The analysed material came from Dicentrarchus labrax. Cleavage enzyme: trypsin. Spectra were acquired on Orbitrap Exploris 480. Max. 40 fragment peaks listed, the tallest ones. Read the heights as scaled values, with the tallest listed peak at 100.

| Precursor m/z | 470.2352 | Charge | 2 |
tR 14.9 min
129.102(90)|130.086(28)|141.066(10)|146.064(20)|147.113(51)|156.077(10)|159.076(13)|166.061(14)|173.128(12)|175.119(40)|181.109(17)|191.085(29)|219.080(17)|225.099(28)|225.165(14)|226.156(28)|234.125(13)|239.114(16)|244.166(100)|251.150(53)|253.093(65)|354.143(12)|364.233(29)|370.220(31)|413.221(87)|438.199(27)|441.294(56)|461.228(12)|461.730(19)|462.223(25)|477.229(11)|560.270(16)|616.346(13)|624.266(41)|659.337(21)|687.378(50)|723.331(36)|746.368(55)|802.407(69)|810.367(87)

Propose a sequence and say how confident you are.
HDAAEQLR
ID confidence: very high
Next best: none

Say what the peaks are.
y1 175.119
y5 616.346
y6 687.378
y7 802.407
b2 253.093
a2 225.099
prec-H2O++ 461.228

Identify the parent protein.
Inter-alpha-trypsin inhibitor heavy chain 2 (itih2, A0A8C4NZU9), residues 487 to 494.

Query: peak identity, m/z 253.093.
m/z 253.093 = b2; the first 2 residues (HD), charge 1+.

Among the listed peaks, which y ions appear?
y1, y5, y6 and y7.

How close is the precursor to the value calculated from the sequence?
By calculation the m/z is 470.2358, which means an error of -1.2 ppm.